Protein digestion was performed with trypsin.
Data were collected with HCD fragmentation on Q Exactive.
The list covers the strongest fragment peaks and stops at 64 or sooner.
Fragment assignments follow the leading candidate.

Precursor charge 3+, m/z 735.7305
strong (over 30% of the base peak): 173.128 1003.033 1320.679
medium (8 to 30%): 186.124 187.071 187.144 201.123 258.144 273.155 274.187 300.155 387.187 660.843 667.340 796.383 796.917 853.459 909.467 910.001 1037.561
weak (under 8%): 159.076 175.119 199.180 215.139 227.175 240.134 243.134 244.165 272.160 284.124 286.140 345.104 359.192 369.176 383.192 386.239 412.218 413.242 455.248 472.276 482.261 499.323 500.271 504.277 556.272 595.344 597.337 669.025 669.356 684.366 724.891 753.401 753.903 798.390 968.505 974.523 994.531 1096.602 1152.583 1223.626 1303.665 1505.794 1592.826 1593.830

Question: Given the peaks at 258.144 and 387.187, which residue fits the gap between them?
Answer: Gap of 129.043 observed, consistent with residue mass 129.043 for glutamate (E).

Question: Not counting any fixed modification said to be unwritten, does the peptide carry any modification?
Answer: No modification to report.

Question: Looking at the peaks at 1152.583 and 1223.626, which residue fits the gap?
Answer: The difference is 71.043, which corresponds to alanine (A), residue mass 71.037.

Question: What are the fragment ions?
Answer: 175.12 is y1 +R | 274.19 is y2 +V | 504.28 is y4 +TE | 667.34 is y5 +Y | 796.38 is y6 +E | 909.47 is y7 +I | 1037.56 is y8 +K | 1152.58 is y9 +D | 1223.63 is y10 +A | 1320.68 is y11 +P | 660.84 is y11++ | 724.89 is y12++ +K | 1505.79 is y13 +G | 753.40 is y13++ | 1592.83 is y14 +S | 796.92 is y14++ | 853.46 is y15++ +L | 910.00 is y16++ +L | 974.52 is y17++ +E | 1003.03 is y18++ +G | 669.03 is y18+++ | 201.12 is b2 +TV | 258.14 is b3 +G | 387.19 is b4 +E | 500.27 is b5 +L | 240.13 is b3-H2O | 369.18 is b4-H2O | 482.26 is b5-H2O | 595.34 is b6-H2O | 173.13 is a2 | 359.19 is a4 | 472.28 is a5 | 159.08 is internal-GE-CO | 186.12 is internal-GK | 187.07 is internal-GE | 199.18 is internal-LL-CO | 215.14 is internal-EL-CO | 227.18 is internal-LL | 243.13 is internal-EL | 273.16 is internal-SGK | 284.12 is internal-PAD | 286.14 is internal-VGE | 300.16 is internal-GEL | 386.24 is internal-LSGK | 412.22 is internal-KPAD | 413.24 is internal-GELL | 669.36 is y18+++ M+1 | 753.90 is y13++ M+1 | 1593.83 is y14 M+1

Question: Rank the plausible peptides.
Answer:
- TVGELLSGKPADKIEYTEVR (confidence 99%)